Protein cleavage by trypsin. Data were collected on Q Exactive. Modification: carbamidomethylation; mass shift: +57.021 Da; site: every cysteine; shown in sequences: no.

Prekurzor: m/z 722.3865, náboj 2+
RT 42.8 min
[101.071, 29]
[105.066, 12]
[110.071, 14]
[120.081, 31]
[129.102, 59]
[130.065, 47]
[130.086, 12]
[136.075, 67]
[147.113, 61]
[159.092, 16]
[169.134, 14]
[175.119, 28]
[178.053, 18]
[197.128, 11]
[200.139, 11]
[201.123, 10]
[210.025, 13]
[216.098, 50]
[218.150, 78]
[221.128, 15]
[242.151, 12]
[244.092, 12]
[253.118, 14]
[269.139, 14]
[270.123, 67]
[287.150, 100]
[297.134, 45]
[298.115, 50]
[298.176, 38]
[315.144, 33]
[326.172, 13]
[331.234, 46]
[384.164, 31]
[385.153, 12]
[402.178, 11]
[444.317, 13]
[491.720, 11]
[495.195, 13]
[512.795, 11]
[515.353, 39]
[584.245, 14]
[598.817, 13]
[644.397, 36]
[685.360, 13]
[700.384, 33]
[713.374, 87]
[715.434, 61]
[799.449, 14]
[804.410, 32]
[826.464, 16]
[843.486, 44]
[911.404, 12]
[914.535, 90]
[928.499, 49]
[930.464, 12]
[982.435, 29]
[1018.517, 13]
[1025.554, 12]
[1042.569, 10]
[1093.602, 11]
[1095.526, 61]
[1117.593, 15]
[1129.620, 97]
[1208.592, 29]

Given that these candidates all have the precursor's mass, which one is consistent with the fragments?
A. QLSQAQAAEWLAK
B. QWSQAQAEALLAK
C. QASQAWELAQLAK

Option B: QWSQAQAEALLAK.

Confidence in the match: 99%
Ions assigned: a2 at 287.150; y11 at 1129.620; y9 at 914.535; precursor-H2O++ at 713.374; y2 at 218.150; y7 at 715.434; b10-H2O at 1095.526; y1 at 147.113; y1-H2O at 129.102; internal-SQ at 216.098; b2-NH3 at 298.115; y3 at 331.234; b2-H2O at 297.134; y8 at 843.486; y5 at 515.353; y6 at 644.397; b2 at 315.144; b3-H2O at 384.164; b11-H2O at 1208.592; a1 at 101.071; b9-H2O at 982.435; W immonium at 159.092; y8-NH3 at 826.464; b5-NH3 at 584.245; y4 at 444.317; y10-NH3 at 1025.554; y1-NH3 at 130.086; b3-NH3 at 385.153; b8-H2O at 911.404; b3 at 402.178; y2-H2O at 200.139; y10-H2O++ at 512.795; y2-NH3 at 201.123